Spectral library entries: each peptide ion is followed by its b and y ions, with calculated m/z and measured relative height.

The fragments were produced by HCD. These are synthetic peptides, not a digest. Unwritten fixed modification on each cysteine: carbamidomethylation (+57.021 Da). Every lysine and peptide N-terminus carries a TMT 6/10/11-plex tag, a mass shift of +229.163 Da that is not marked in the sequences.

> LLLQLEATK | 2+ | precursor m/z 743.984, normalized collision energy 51
- 939.608=1% "b6"
- 810.565=2% "b5"
- 790.487=2% "y5"
- 697.481=12% "b4"
- 677.403=3% "y4"
- 569.422=20% "b3"
- 548.361=7% "y3"
- 477.323=9% "y2"
- 456.338=55% "b2"
- 376.276=15% "y1"
- 343.254=100% "b1"

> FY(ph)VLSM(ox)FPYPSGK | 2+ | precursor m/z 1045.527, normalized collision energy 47
- 1024.567=4% "y7"
- 919.453=7% "b5"
- 877.498=17% "y6"
- 832.421=22% "b4"
- 780.445=10% "y5"
- 719.337=47% "b3"
- 620.268=93% "b2"
- 617.382=100% "y4"
- 520.329=14% "y3"
- 433.297=33% "y2"
- 377.239=99% "b1"
- 376.276=17% "y1"

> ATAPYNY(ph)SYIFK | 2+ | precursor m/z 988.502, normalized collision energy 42
- 1243.596=2% "y7"
- 1177.513=1% "b8"
- 1129.553=2% "y6"
- 1090.481=2% "b7"
- 886.524=7% "y5"
- 847.451=8% "b6"
- 799.492=7% "y4"
- 733.408=8% "b5"
- 636.428=16% "y3"
- 570.345=5% "b4"
- 523.344=51% "y2"
- 473.292=69% "b3"
- 402.255=100% "b2"
- 376.276=56% "y1"
- 301.207=69% "b1"

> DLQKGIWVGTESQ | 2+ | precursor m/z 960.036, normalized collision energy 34
- 1398.851=3% "b8"
- 1333.731=1% "y10"
- 1299.782=8% "b7"
- 1113.703=16% "b6"
- 1000.619=15% "b5"
- 943.598=6% "b4"
- 887.001=7% "b12(2+)"
- 843.485=20% "b11(2+)"
- 806.368=2% "y7"
- 778.964=13% "b10(2+)"
- 728.440=22% "b9(2+)"
- 699.929=36% "b8(2+)"
- 650.395=78% "b7(2+)"
- 620.289=4% "y6"
- 586.340=18% "b3"
- 557.355=100% "b6(2+)"
- 521.220=5% "y5"
- 464.199=2% "y4"
- 458.281=18% "b2"
- 363.151=4% "y3"
- 345.197=57% "b1"
- 234.108=49% "y2"
- 147.076=30% "y1"

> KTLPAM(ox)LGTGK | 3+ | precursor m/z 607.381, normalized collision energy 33
- 1116.685=1% "b6"
- 1019.576=10% "y8"
- 969.650=4% "b5"
- 922.523=2% "y7"
- 851.486=4% "y6"
- 801.560=20% "b3"
- 722.934=1% "b10(2+)"
- 704.450=24% "y5"
- 694.423=6% "b9(2+)"
- 688.476=6% "b2"
- 643.899=15% "b8(2+)"
- 615.388=28% "b7(2+)"
- 591.366=87% "y4"
- 587.428=4% "b1"
- 566.833=1% "y9(2+)"
- 558.846=62% "b6(2+)"
- 534.345=27% "y3"
- 510.291=16% "y8(2+)"
- 485.328=45% "b5(2+)"
- 449.810=6% "b4(2+)"
- 433.297=31% "y2"
- 426.247=3% "y6(2+)"
- 401.284=100% "b3(2+)"
- 376.276=7% "y1"
- 344.742=18% "b2(2+)"
- 294.218=4% "b1(2+)"
- 267.676=1% "y3(2+)"

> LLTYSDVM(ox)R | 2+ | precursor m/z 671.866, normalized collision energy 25
- 1168.612=5% "b8"
- 1021.577=7% "b7"
- 1000.477=9% "y8"
- 922.508=57% "b6"
- 887.393=10% "y7"
- 807.481=4% "b5"
- 786.345=4% "y6"
- 720.449=5% "b4"
- 623.282=4% "y5"
- 557.386=9% "b3"
- 536.250=2% "y4"
- 456.338=23% "b2"
- 421.223=100% "y3"
- 343.254=43% "b1"
- 322.154=1% "y2"
- 175.119=33% "y1"

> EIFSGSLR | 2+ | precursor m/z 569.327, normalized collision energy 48
- 850.451=4% "b6"
- 779.441=7% "y7"
- 763.419=13% "b5"
- 706.397=10% "b4"
- 666.357=7% "y6"
- 619.365=17% "b3"
- 519.289=7% "y5"
- 472.297=52% "b2"
- 432.257=6% "y4"
- 375.235=3% "y3"
- 359.213=99% "b1"
- 288.203=9% "y2"
- 175.119=100% "y1"

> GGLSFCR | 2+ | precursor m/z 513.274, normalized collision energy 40
- 739.356=9% "y6"
- 691.398=29% "b5"
- 569.250=11% "y4"
- 544.329=100% "b4"
- 482.218=7% "y3"
- 457.297=53% "b3"
- 344.213=24% "b2"
- 335.150=8% "y2"
- 287.192=6% "b1"
- 175.119=65% "y1"

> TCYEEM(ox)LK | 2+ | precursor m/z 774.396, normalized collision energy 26
- 1217.574=42% "y7"
- 1172.516=43% "b7"
- 1059.432=29% "b6"
- 1057.544=19% "y6"
- 912.397=85% "b5"
- 894.480=28% "y5"
- 783.354=67% "b4"
- 654.312=36% "b3"
- 636.395=39% "y3"
- 609.291=7% "y7(2+)"
- 491.249=38% "b2"
- 489.360=30% "y2"
- 376.276=100% "y1"
- 331.218=64% "b1"

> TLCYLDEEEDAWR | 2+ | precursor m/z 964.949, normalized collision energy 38
- 1598.679=3% "y12"
- 1568.699=2% "b11"
- 1497.662=7% "b10"
- 1485.595=5% "y11"
- 1382.635=2% "b9"
- 1325.564=5% "y10"
- 1253.592=4% "b8"
- 1162.501=5% "y9"
- 1124.550=6% "b7"
- 1049.417=6% "y8"
- 995.507=21% "b6"
- 934.390=26% "y7"
- 880.480=12% "b5"
- 805.348=9% "y6"
- 767.396=19% "b4"
- 676.305=11% "y5"
- 604.333=29% "b3"
- 547.262=16% "y4"
- 444.302=27% "b2"
- 432.235=100% "y3"
- 361.198=10% "y2"
- 331.218=51% "b1"
- 175.119=55% "y1"

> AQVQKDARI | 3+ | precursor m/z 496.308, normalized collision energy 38
- 656.393=4% "b4"
- 600.361=7% "b7(2+)"
- 593.859=3% "y8(2+)"
- 564.843=100% "b6(2+)"
- 529.830=1% "y7(2+)"
- 528.334=5% "b3"
- 507.329=6% "b5(2+)"
- 429.266=10% "b2"
- 359.240=51% "y3"
- 301.207=4% "b1"
- 288.203=1% "y2"
- 132.102=1% "y1"

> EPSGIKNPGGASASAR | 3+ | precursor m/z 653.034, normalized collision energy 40
- 1244.691=6% "y11"
- 1184.704=3% "b7"
- 891.991=15% "b15(2+)"
- 887.433=25% "y10"
- 856.473=7% "b14(2+)"
- 812.957=7% "b13(2+)"
- 799.944=100% "y15(2+)"
- 777.438=14% "b12(2+)"
- 773.390=74% "y9"
- 751.418=7% "y14(2+)"
- 733.922=9% "b11(2+)"
- 713.403=10% "b5"
- 707.902=10% "y13(2+)"
- 698.403=13% "b10(2+)"
- 679.391=3% "y12(2+)"
- 676.337=16% "y8"
- 669.893=9% "b9(2+)"
- 641.382=4% "b8(2+)"
- 622.849=12% "y11(2+)"
- 619.316=10% "y7"
- 600.319=14% "b4"
- 592.856=40% "b7(2+)"
- 562.294=2% "y6"
- 543.298=7% "b3"
- 535.834=24% "b6(2+)"
- 491.257=5% "y5"
- 456.266=2% "b2"
- 404.225=4% "y4"
- 387.199=4% "y9(2+)"
- 359.213=85% "b1"
- 333.188=4% "y3"
- 246.156=4% "y2"
- 175.119=46% "y1"